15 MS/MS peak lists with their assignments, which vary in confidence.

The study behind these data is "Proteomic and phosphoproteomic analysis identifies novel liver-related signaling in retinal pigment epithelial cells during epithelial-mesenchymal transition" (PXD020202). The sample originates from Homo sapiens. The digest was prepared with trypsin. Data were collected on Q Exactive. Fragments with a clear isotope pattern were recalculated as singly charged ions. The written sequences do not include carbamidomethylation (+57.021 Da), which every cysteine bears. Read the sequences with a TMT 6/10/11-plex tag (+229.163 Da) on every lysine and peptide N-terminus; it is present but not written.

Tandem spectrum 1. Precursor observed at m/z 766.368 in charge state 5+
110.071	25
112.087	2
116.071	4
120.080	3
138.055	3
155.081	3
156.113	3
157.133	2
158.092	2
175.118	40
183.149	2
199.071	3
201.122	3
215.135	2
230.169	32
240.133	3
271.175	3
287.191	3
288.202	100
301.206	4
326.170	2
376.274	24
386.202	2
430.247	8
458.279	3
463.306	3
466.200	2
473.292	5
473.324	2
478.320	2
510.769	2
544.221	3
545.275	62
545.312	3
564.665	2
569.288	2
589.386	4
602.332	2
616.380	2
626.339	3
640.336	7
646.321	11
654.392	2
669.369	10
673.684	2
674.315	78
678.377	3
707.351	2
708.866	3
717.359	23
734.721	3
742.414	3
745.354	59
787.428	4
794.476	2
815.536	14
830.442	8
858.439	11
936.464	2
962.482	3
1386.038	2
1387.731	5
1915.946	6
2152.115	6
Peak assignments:
- y1 +R, 175.118
- y2 +I, 288.202
- y7, 787.428
- y15+++, 626.339
- y18+++ +PID, 734.721
- b1 +A, 301.206
- b2 +E, 430.247
- b3 +D, 545.275
- b4 +E, 674.315
- b5 +A, 745.354
- b6 +L, 858.439
- y1-NH3, 158.092
- y2-NH3, 271.175
- y3-NH3, 386.202
- a4, 646.321
- a5, 717.359
- a6, 830.442
- DPI internal, 326.170
- H immonium, 110.071
- R-NH3 immonium, 112.087
- tag ion, 230.169
Best match: AEDEALLS(ph)EEDDPIDRRPWTQQHLEAADIR, 55% / AEDEALLSEEDDPIDRRPWT(ph)QQHLEAADIR, 30%
The doubt is over which residue is modified.
Protein's organism: Homo sapiens; Neutral mass: 3826.804 Da

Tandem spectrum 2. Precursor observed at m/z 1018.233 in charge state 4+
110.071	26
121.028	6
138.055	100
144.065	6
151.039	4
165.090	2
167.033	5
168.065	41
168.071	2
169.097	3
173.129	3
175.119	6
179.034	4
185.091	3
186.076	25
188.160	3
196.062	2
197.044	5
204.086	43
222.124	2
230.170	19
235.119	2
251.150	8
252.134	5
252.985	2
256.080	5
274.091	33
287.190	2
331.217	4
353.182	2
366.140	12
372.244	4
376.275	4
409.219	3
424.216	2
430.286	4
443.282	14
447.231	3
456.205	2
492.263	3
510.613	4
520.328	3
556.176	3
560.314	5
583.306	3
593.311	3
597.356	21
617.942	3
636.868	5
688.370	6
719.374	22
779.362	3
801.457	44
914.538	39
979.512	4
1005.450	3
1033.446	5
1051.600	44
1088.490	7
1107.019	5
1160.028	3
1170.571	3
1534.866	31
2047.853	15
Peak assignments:
- y1 +R, 175.119
- y4 +SGQ, 447.231
- y5 +L, 560.314
- y6 +Q, 688.370
- y7 +L, 801.457
- y8 +L, 914.538
- y9 +H, 1051.600
- y14, 1534.866
- b1 +T, 331.217
- b2 +V, 430.286
- b5 +SSD, 719.374
- b8-H2O, 1005.450
- b18-H3PO4++, 1033.446
- H immonium, 110.071
- tag ion, 230.170
Best match: TVSSDGCST(ph)PSREEGGCSLASTPATTLHLLQLSGQR, 35% / TVSSDGCS(ph)TPSREEGGCSLASTPATTLHLLQLSGQR, 20% / TVSSDGCSTPSREEGGCS(ph)LASTPATTLHLLQLSGQR, 10% / TVSSDGCSTPSREEGGCSLAST(ph)PATTLHLLQLSGQR, 10%
The doubt is over which residue is modified.
Neutral mass: 4068.903 Da

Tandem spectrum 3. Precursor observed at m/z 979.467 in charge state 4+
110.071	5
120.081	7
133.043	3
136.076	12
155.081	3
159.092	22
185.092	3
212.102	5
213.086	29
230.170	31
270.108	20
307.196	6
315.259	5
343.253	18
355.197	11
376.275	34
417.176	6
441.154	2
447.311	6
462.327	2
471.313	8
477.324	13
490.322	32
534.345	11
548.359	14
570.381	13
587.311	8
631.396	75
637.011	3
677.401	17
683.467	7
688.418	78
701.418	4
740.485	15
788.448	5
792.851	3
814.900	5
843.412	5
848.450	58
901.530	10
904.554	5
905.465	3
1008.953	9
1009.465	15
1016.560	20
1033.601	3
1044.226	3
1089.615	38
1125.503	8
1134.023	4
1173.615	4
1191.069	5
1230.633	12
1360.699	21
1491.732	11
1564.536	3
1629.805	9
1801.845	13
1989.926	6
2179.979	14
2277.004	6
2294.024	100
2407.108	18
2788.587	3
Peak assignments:
- y1 +K, 376.275
- y2 +T, 477.324
- y3 +G, 534.345
- y4 +P, 631.396
- y5 +G, 688.418
- y6 +C, 848.450
- y9 +PDI, 1173.615
- y9++, 587.311
- y10 +G, 1230.633
- b1 +L, 343.253
- b2 +F, 490.322
- b4 +PN, 701.418
- b5 +S, 788.448
- b6 +L, 901.530
- b7 +D, 1016.560
- b10 +QTD, 1360.699
- b11 +M, 1491.732
- b12++ +H, 814.900
- b13++ +G, 843.412
- b16++ +DSE, 1008.953
- b17 +Y, 2179.979
- b18 +N, 2294.024
- b19 +I, 2407.108
- y4-H2O++, 307.196
- b18-NH3, 2277.004
- a1, 315.259
- a2, 462.327
- GP internal, 155.081
- PD-CO internal, 185.092
- PN internal, 212.102
- PD internal, 213.086
- GPD internal, 270.108
- FGPD internal, 417.176
- DMHG internal, 441.154
- H immonium, 110.071
- F immonium, 120.081
- C(cam) immonium, 133.043
- Y immonium, 136.076
- tag ion, 230.170
Best match: LFPNSLDQTDMHGDSEYNIMFGPDICGPGTK, 99%
Modified residues: only the fixed ones; Molecular formula: C165[13C]8H262N40[15N]2O55S3; Cleavages seen: 22 of 30; Protein's organism: Homo sapiens; Neutral mass: 3913.839 Da; Residues whose order the peaks leave open: P3-N4, Q8-D10, D14-E16, M20-F21, P23-I25

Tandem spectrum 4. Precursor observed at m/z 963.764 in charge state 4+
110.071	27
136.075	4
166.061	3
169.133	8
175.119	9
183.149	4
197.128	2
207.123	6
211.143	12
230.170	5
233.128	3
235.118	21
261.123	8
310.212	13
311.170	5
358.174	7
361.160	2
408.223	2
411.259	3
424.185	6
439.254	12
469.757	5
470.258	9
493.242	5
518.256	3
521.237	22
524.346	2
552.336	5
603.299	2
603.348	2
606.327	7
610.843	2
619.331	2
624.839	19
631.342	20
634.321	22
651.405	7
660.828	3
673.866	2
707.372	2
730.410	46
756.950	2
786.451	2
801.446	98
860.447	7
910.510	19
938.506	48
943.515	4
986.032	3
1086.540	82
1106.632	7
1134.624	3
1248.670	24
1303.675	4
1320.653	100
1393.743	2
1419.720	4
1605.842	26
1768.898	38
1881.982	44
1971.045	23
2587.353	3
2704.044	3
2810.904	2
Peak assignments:
- y1 +R, 175.119
- y8, 860.447
- y10 +PE, 1086.540
- y12 +PH, 1320.653
- y12++, 660.828
- y13 +V, 1419.720
- y18, 1971.045
- y18++, 986.032
- b2 +QC, 518.256
- b3 +I, 631.342
- b4 +V, 730.410
- b5 +A, 801.446
- b6 +H, 938.506
- b6++, 469.757
- b8 +PV, 1134.624
- b9 +N, 1248.670
- b9++, 624.839
- b12 +PPY, 1605.842
- b13 +Y, 1768.898
- b14 +I, 1881.982
- y11-H2O++, 603.299
- y23-NH3, 2587.353
- a3, 603.348
- a6, 910.510
- a8, 1106.632
- PV-CO internal, 169.133
- IP-CO internal, 183.149
- PV internal, 197.128
- HP-CO internal, 207.123
- IP internal, 211.143
- PY-CO internal, 233.128
- HP internal, 235.118
- PY internal, 261.123
- PLV internal, 310.212
- PVN internal, 311.170
- PPY internal, 358.174
- PVNP internal, 408.223
- PYY internal, 424.185
- PLVE internal, 439.254
- PPYY internal, 521.237
- PLVEL internal, 552.336
- PPYYI internal, 634.321
- PLVELV internal, 651.405
- H immonium, 110.071
- Y immonium, 136.075
- tag ion, 230.170
Best match: QCIVAHPVNPPYYIPLVELVPHPETAPTTVDR, 90%
Modified residues: only the fixed ones; Molecular formula: C174[13C]4H276N43[15N]O49S; Cleavages seen: 15 of 31; Protein's organism: Homo sapiens; Neutral mass: 3851.027 Da; Residues whose order the peaks leave open: Q1-C2, P7-V8, P10-Y12, P15-L19, P21-H22, P23-E24, T25-D31

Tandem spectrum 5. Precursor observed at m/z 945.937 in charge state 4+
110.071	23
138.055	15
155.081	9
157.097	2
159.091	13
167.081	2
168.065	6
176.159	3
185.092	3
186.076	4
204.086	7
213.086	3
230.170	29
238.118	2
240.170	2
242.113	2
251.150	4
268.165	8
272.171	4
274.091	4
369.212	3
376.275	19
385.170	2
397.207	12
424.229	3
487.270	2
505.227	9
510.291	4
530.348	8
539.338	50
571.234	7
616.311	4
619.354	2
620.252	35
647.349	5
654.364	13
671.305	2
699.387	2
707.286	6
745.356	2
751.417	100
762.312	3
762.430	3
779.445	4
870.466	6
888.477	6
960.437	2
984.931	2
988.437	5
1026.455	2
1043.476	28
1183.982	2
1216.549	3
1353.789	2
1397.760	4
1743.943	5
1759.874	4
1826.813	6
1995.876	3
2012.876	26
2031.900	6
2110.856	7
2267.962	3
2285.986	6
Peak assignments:
- y1 +K, 376.275
- y2 +Y, 539.338
- y3 +D, 654.364
- y4 +P, 751.417
- y5 +H, 888.477
- y10, 1397.760
- y10++, 699.387
- b2 +CD, 505.227
- b3 +D, 620.252
- b4 +S, 707.286
- b6 +PR, 960.437
- b7++ +T(ph), 571.234
- b17, 2110.856
- y5-H2O, 870.466
- b7-H3PO4, 1043.476
- b10-H3PO4++, 671.305
- b15-H3PO4, 1826.813
- b17-H3PO4, 2012.876
- b19-H3PO4, 2285.986
- b19-NH3++, 1183.982
- PG internal, 155.081
- SP-CO internal, 157.097
- SP-H2O internal, 167.081
- SP internal, 185.092
- PD internal, 213.086
- SPG internal, 242.113
- LH internal, 251.150
- PGL internal, 268.165
- PSAE internal, 385.170
- PGLE internal, 397.207
- PGLEL internal, 510.291
- PGLELH internal, 647.349
- H immonium, 110.071
- W immonium, 159.091
- tag ion, 230.170
Best match: CDDSPRT(ph)PSNTPSAEADWSPGLELHPDYK, 95%
Modified residues: phosphorylation on T7; Molecular formula: C154[13C]8H245N40[15N]2O58PS; Cleavages seen: 12 of 28; Protein's organism: Homo sapiens; Neutral mass: 3779.719 Da; Residues whose order the peaks leave open: C1-D2, P5-R6, P8-D17, W18-S19, P20-L24

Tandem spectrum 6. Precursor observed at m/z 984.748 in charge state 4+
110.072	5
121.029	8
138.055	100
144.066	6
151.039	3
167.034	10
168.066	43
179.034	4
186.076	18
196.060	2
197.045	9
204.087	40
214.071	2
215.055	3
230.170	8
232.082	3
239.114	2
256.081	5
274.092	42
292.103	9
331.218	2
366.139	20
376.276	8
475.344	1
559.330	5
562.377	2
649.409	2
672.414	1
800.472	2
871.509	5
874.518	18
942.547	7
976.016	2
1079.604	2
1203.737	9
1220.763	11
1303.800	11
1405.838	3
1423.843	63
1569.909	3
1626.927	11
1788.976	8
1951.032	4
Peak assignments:
- y1 +K, 376.276
- y2 +V, 475.344
- y3 +S, 562.377
- y4 +S, 649.409
- y6 +PQ, 874.518
- b1 +T, 331.218
- b3 +ID, 559.330
- b4 +L, 672.414
- b6 +GA, 800.472
- b7 +A, 871.509
- b8 +A, 942.547
- b9 +H, 1079.604
- H immonium, 110.072
- tag ion, 230.170
Best match: TIDLGAAAHYTGDKASPDQNASTHT(ph)PQSSVK, 30% / TIDLGAAAHYTGDKAS(ph)PDQNASTHTPQSSVK, 25% / TIDLGAAAHY(ph)TGDKASPDQNASTHTPQSSVK, 10% / TIDLGAAAHYTGDKASPDQNAS(ph)THTPQSSVK, 5%
The doubt is over which residue is modified.
Neutral mass: 3934.963 Da

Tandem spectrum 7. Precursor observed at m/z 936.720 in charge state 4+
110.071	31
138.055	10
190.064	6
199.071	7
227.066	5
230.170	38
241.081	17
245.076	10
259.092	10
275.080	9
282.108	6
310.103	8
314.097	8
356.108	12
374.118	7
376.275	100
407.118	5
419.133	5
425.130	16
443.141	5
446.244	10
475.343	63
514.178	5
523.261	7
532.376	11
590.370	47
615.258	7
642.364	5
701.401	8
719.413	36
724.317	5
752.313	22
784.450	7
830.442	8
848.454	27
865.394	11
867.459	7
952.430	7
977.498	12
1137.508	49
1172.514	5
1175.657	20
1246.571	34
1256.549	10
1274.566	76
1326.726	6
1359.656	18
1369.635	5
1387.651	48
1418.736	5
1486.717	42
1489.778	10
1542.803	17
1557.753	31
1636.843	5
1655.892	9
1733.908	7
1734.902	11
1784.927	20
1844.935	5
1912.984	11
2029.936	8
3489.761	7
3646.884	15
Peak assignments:
- y1 +K, 376.275
- y2 +R, 532.376
- y9, 1175.657
- y11 +QD, 1418.736
- y12 +A, 1489.778
- y13 +F, 1636.843
- y14 +P, 1733.908
- y14++, 867.459
- b2 +SE, 446.244
- b4 +PV, 642.364
- y5-NH3, 784.450
- y15-NH3, 1844.935
- b8-H3PO4, 1326.726
- b10-H3PO4, 1542.803
- b11-H3PO4, 1655.892
- b12-H3PO4, 1784.927
- b13-H3PO4, 1912.984
- b25-H3PO4++, 1557.753
- tag ion, 230.170
- y14 M+1, 1734.902
Best match: SEPVKEES(ph)SELEQPFAQDTSSVGPDRK, 60% / SEPVKEESS(ph)ELEQPFAQDTSSVGPDRK, 40%
The doubt is over which residue is modified.
Neutral mass: 3742.851 Da

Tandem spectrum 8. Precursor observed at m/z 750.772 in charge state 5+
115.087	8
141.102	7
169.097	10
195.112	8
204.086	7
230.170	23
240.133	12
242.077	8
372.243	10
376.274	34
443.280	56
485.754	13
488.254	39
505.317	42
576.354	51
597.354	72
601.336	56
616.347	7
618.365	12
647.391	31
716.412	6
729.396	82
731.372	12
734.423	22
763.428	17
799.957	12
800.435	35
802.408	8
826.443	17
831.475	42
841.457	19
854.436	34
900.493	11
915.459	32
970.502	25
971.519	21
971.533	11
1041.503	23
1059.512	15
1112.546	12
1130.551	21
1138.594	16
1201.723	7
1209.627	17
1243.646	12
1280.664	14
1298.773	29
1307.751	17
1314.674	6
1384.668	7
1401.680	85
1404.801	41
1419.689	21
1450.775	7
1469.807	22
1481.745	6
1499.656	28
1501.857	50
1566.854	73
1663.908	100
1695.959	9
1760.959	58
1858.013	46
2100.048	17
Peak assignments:
- y1 +K, 376.274
- y2 +E, 505.317
- y3 +A, 576.354
- y4 +A, 647.391
- y5 +S, 734.423
- y6 +P, 831.475
- b2 +EE, 488.254
- b3 +L, 601.336
- b4 +Q, 729.396
- b5 +A, 800.435
- y5-H2O, 716.412
- y7-H3PO4, 900.493
- y8-H3PO4, 971.533
- y12-H3PO4, 1243.646
- y13-H3PO4, 1314.674
- b8-NH3, 1041.503
- b9-NH3, 1112.546
- APA internal, 240.133
- KEE internal, 616.347
- DKEE internal, 731.372
- PAADKE internal, 841.457
- tag ion, 230.170
Best match: EELQANGSAPAADKEEPAAAGSGAAS(ph)PSAAEK, 85%
Modified residues: phosphorylation on S26; Molecular formula: C146[13C]12H257N39[15N]3O60P; Cleavages seen: 10 of 31; Protein's organism: Homo sapiens; Neutral mass: 3748.824 Da; Residues whose order the peaks leave open: E1-E2, N6-S26

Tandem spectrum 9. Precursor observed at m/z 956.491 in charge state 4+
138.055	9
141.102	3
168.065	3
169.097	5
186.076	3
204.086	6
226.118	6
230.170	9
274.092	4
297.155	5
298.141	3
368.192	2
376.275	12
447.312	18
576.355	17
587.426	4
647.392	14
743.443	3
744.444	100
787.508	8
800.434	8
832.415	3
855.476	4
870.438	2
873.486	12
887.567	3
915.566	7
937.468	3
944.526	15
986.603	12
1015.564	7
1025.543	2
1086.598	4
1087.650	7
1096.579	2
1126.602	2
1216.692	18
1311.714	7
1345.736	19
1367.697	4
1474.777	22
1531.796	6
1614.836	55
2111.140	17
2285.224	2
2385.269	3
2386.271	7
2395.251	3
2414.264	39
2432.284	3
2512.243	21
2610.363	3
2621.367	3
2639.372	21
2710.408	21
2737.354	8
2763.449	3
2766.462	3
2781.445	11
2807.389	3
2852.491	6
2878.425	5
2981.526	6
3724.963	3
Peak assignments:
- y1 +K, 376.275
- y2 +A, 447.312
- y3 +E, 576.355
- y4 +A, 647.392
- y5 +P, 744.444
- y6 +E, 873.486
- y7 +A, 944.526
- y8 +A, 1015.564
- y9 +A, 1086.598
- y11 +PQ, 1311.714
- y16, 2111.140
- b1 +K, 587.426
- b3 +AE, 787.508
- b5 +GA, 915.566
- b6 +A, 986.603
- b7 +T, 1087.650
- b8 +E, 1216.692
- b9 +E, 1345.736
- b10 +E, 1474.777
- b11 +G, 1531.796
- b17, 2512.243
- b18+++ +P, 870.438
- b19 +Q, 2737.354
- y6-H2O, 855.476
- b12-H3PO4, 1614.836
- b16-H3PO4, 2285.224
- b17-H3PO4, 2414.264
- b19-H3PO4, 2639.372
- b20-H3PO4, 2710.408
- b21-H3PO4, 2781.445
- b22-H3PO4, 2852.491
- b23-H3PO4, 2981.526
- a5, 887.567
- PA-CO internal, 141.102
- PA internal, 169.097
- PQ internal, 226.118
- PQA internal, 297.155
- AEP internal, 298.141
- PQAA internal, 368.192
- PKESE internal, 800.434
- tag ion, 230.170
Best match: KAEGAATEEEGT(ph)PKESEPQAAAEPAEAK, 90% / KAEGAATEEEGTPKES(ph)EPQAAAEPAEAK, 5%
The doubt is over which residue is modified.
Modified residues: phosphorylation on T12; Molecular formula: C149[13C]16H269N36[15N]4O60P; Cleavages seen: 21 of 27; Protein's organism: Homo sapiens; Neutral mass: 3821.935 Da; Residues whose order the peaks leave open: A2-E3, G4-A5, P13-E17

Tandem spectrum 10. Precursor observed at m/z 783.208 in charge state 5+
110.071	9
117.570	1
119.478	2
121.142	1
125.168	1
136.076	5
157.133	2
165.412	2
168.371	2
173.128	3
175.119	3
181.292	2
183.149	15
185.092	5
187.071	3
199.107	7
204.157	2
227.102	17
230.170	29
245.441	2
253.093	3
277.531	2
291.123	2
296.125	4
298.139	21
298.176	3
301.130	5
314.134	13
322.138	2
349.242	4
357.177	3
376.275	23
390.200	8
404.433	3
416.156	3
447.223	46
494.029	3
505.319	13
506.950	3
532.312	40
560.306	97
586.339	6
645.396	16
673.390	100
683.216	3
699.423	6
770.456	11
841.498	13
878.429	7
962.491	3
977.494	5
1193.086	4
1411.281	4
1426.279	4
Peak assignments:
- y1 +K, 376.275
- y2 +E, 505.319
- y5 +DEE, 878.429
- y6 +V, 977.494
- b1 +C, 390.200
- b2 +G, 447.223
- b3 +L, 560.306
- b4 +L, 673.390
- a3, 532.312
- a4, 645.396
- SP internal, 185.092
- GE internal, 187.071
- PE-CO internal, 199.107
- PE internal, 227.102
- HD internal, 253.093
- SPE-H2O internal, 296.125
- PEA internal, 298.139
- PIS internal, 298.176
- YH internal, 301.130
- SPE internal, 314.134
- GEVA internal, 357.177
- YHD internal, 416.156
- H immonium, 110.071
- Y immonium, 136.076
- tag ion, 230.170
Best match: CGLLPISPEALSLGEVAYHDYHGILVDEEEK, 90%
Modified residues: only the fixed ones; Molecular formula: C170[13C]8H277N39[15N]2O55S; Cleavages seen: 8 of 30; Protein's organism: Homo sapiens; Neutral mass: 3911.004 Da; Residues whose order the peaks leave open: P5-L25, D27-E29

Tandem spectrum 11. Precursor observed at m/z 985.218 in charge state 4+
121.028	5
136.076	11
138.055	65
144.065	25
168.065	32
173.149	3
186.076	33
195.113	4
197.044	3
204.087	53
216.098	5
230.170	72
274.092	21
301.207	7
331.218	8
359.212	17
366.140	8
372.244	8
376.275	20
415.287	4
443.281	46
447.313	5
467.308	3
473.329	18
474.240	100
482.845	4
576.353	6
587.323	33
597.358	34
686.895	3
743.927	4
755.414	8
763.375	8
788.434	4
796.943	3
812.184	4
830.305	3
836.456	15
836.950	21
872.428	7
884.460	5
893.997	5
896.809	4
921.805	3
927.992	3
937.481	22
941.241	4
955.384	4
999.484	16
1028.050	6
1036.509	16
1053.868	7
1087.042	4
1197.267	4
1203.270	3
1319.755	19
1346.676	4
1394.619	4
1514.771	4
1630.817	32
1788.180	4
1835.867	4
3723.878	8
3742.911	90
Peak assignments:
- y1 +K, 376.275
- y2 +A, 447.313
- y3 +E, 576.353
- y4++ +K, 467.308
- y8, 1319.755
- b1 +E, 359.212
- b2 +D, 474.240
- b3 +L, 587.323
- b5 +PA, 755.414
- b6 +E, 884.460
- y12-H3PO4++, 836.456
- a1, 331.218
- tag ion, 230.170
Best match: EDLPAENGETKTEES(ph)PAS(ph)DEAGEKEAK, 35% / EDLPAENGET(ph)KTEES(ph)PASDEAGEKEAK, 15% / EDLPAENGETKT(ph)EES(ph)PASDEAGEKEAK, 15% / EDLPAENGET(ph)KTEESPAS(ph)DEAGEKEAK, 10%
The doubt is over which residue is modified.
Neutral mass: 3936.843 Da

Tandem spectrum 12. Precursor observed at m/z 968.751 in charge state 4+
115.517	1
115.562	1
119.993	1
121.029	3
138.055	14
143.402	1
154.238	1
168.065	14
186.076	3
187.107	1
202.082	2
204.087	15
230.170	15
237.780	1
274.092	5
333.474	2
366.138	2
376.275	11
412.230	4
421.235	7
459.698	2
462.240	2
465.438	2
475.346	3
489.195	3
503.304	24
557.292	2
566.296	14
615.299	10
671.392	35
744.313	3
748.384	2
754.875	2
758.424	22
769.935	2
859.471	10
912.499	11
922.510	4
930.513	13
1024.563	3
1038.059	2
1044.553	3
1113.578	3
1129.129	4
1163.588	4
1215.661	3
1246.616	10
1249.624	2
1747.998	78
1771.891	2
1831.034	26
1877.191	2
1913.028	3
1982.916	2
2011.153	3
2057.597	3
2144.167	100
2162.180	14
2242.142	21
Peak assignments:
- y1 +K, 376.275
- y2 +V, 475.346
- y11, 1747.998
- y15, 2242.142
- b3 +ATT, 503.304
- b5 +PA, 671.392
- b6 +S, 758.424
- b7 +T, 859.471
- b8 +A, 930.513
- b9 +N, 1044.553
- b11 +SD, 1246.616
- y8-NH3, 1163.588
- y12-H3PO4, 1831.034
- y15-H3PO4, 2144.167
- y16-H3PO4++, 1129.129
- b8-H2O, 912.499
- b10-H2O, 1113.578
- NS internal, 202.082
- tag ion, 230.170
Best match: ATTPASTANSDVATIPTDT(ph)PLKEENEGFVK, 75% / ATTPASTANSDVATIPT(ph)DTPLKEENEGFVK, 15%
The doubt is over which residue is modified.
Protein's organism: Homo sapiens; Neutral mass: 3870.975 Da

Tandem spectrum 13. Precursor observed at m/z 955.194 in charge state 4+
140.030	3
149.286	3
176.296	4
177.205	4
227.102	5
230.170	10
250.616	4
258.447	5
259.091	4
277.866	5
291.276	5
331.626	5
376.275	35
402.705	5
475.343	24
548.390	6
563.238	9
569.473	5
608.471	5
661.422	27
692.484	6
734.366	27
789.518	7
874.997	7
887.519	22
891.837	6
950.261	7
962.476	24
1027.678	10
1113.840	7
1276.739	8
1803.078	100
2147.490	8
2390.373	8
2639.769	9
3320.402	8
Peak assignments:
- y1 +K, 376.275
- y2 +V, 475.343
- y3 +W, 661.422
- y5 +PE, 887.519
- b5, 734.366
- b7 +ID, 962.476
- tag ion, 230.170
Best match: NADGFIDLEEYIGDMYSHDGNTDEPEWVK, 60%
Neutral mass: 3816.747 Da

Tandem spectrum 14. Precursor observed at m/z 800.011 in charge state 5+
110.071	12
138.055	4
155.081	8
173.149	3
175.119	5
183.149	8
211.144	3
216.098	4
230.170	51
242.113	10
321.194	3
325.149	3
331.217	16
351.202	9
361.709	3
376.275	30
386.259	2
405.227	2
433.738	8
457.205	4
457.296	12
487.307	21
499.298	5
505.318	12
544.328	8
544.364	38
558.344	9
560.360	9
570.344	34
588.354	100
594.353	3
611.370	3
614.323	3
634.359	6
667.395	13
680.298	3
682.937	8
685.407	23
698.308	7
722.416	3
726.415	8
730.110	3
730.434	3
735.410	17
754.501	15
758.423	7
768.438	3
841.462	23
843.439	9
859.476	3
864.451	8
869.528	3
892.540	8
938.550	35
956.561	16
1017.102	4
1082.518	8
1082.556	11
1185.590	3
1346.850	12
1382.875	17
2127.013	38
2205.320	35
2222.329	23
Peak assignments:
- y1 +K, 376.275
- y2 +E, 505.318
- y3 +E, 634.359
- y4 +T, 735.410
- y5 +E, 864.451
- y7 +SM, 1082.518
- y15, 2127.013
- b1 +T, 331.217
- b3 +VG, 487.307
- b4 +T, 588.354
- b5 +P, 685.407
- b7 +IA, 869.528
- b8 +S, 956.561
- b4-H2O, 570.344
- b5-H2O, 667.395
- b8-H2O, 938.550
- a4, 560.360
- PG internal, 155.081
- PI-CO internal, 183.149
- PI internal, 211.144
- TN internal, 216.098
- PGS internal, 242.113
- PGSTN internal, 457.205
- PGSEKD internal, 843.439
- tag ion, 230.170
Best match: TVGTPIASVPGSTNTGTVPGSEKDSDSMETEEK, 90%
Modified residues: only the fixed ones; Molecular formula: C159[13C]12H282N39[15N]3O64S; Cleavages seen: 13 of 32; Protein's organism: Homo sapiens; Neutral mass: 3995.019 Da; Residues whose order the peaks leave open: V2-G3, I6-A7, V9-V18, P19-D26, S27-M28

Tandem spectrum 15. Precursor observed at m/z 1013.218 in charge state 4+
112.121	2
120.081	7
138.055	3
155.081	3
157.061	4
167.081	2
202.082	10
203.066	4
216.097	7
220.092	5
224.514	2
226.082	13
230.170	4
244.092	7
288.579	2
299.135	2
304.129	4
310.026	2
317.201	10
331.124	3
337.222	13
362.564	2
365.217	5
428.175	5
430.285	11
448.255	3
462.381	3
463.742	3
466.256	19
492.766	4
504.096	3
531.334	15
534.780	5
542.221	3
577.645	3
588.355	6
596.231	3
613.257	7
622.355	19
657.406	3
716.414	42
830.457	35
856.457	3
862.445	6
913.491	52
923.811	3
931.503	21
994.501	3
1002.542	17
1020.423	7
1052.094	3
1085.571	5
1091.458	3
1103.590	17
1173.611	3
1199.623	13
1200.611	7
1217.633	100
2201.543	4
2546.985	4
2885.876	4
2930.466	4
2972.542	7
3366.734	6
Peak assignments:
- y2 +NS, 220.092
- y10, 1020.423
- b1 +S, 317.201
- b2 +L, 430.285
- b3 +T, 531.334
- b4 +G, 588.355
- b5 +Q, 716.414
- b6 +N, 830.457
- b7 +T, 931.503
- b8 +A, 1002.542
- b9 +T, 1103.590
- b10 +N, 1217.633
- y2-H2O, 202.082
- y2-NH3, 203.066
- b7-H2O, 913.491
- b9-H2O, 1085.571
- b10-H2O, 1199.623
- b10-NH3, 1200.611
- PG internal, 155.081
- NT internal, 216.097
- NE-H2O internal, 226.082
- NE internal, 244.092
- PSN internal, 299.135
- SNE internal, 331.124
- PPGL internal, 365.217
- PSNE internal, 428.175
- PSNEN internal, 542.221
- PSNENA internal, 613.257
- F immonium, 120.081
- tag ion, 230.170
Best match: SLTGQNTATNPPGLTGVSFSSSSSSSSSSSPSNENATSNS, 90%
Modified residues: only the fixed ones; Molecular formula: C159[13C]4H262N47[15N]O72; Cleavages seen: 12 of 39; Protein's organism: Homo sapiens; Neutral mass: 4048.843 Da; Residues whose order the peaks leave open: P11-S30, P31-S38, N39-S40